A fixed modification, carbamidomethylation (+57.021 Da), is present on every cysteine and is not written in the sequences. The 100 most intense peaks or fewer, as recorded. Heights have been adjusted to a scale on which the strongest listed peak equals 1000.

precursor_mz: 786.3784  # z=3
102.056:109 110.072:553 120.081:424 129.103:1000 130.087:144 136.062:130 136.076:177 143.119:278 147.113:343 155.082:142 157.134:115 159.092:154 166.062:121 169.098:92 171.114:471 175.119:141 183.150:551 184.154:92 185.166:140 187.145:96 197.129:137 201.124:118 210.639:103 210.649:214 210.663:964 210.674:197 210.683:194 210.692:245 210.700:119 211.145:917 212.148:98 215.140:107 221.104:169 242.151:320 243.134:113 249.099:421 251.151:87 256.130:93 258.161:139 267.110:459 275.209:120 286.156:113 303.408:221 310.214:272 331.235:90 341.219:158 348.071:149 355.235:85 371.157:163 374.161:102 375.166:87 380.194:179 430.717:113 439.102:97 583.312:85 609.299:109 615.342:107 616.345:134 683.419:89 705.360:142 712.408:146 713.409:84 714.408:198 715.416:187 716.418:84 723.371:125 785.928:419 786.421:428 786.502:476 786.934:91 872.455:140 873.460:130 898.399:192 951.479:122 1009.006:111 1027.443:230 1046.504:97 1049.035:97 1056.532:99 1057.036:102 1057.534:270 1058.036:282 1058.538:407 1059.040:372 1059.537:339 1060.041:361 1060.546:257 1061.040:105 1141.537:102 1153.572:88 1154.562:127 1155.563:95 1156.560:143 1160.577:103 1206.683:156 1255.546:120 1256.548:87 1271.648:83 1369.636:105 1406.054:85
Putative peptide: EHIETLHELDIEYCDELAK
Reliability: high
Mods: only the fixed ones
Monoisotopic mass: 2356.0893 Da
Precursor mass error: +10.2 ppm
Cleavages seen: 10 of 18
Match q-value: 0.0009
Organism: Drosophila melanogaster
Neutral mass: 2356.113 Da
Labelled peaks:
102.06 → a1
110.07 → H immonium
129.10 → y1-H2O
130.09 → y1-NH3
136.08 → Y immonium
147.11 → y1
201.12 → y2-NH3
249.10 → b2-H2O
267.11 → b2
331.24 → y3
380.19 → b3
430.72 → b7²⁺
609.30 → b10²⁺
705.36 → b6-H2O
723.37 → b6
898.40 → y7
1027.44 → y8
1255.55 → y10
1256.55 → y10+i

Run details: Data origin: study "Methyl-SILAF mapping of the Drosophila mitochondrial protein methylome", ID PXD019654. Sample from Drosophila melanogaster. The peptides come from proteins digested with trypsin. Precursors were fragmented using HCD.